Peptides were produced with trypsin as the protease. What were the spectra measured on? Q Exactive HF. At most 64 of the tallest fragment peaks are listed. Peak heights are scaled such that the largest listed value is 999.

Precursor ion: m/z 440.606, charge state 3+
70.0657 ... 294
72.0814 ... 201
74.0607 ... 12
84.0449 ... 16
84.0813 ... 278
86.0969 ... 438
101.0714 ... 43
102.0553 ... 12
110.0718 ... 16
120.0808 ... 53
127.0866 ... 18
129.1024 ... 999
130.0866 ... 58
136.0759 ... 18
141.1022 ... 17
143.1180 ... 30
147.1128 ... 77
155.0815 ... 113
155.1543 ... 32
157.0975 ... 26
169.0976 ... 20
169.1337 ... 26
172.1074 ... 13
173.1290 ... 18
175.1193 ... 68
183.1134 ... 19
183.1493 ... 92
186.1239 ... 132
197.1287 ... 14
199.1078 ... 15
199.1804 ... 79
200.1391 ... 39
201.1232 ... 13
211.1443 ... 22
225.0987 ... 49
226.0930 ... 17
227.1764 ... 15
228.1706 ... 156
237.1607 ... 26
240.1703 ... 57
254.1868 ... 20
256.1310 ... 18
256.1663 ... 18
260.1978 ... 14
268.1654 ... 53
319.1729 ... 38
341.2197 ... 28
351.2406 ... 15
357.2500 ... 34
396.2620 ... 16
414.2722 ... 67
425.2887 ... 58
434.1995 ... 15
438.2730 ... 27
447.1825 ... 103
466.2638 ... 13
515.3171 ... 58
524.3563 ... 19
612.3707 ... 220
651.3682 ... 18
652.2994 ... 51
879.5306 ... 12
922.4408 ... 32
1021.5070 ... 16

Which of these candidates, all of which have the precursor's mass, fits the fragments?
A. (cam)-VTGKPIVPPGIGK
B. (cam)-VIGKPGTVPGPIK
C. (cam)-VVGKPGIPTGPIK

(cam)-VVGKPGIPTGPIK, listed as C. Ion matches (b and y): 3 for A, 7 for B and 10 for C.

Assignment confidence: probable
Labelled peaks: 147.1128 -> y1, 74.0607 -> y1^2, 260.1978 -> y2, 357.2500 -> y3, 414.2722 -> y4, 515.3171 -> y5, 612.3707 -> y6, 879.5306 -> y9, 157.0975 -> b1, 256.1663 -> b2, 130.0866 -> y1-17, 396.2620 -> y4-18, 129.1024 -> a1, 228.1706 -> a2, 127.0866 -> int. PG-28, 155.0815 -> int. PG, 183.1493 -> int. IP-28, 186.1239 -> int. GK, 199.1078 -> int. PT, 211.1443 -> int. IP, 256.1310 -> int. PTG, 268.1654 -> int. PGI, 466.2638 -> int. PGIPT, 70.0657 -> imm(P), 72.0814 -> imm(V), 84.0813 -> imm(K-17), 86.0969 -> imm(L/I)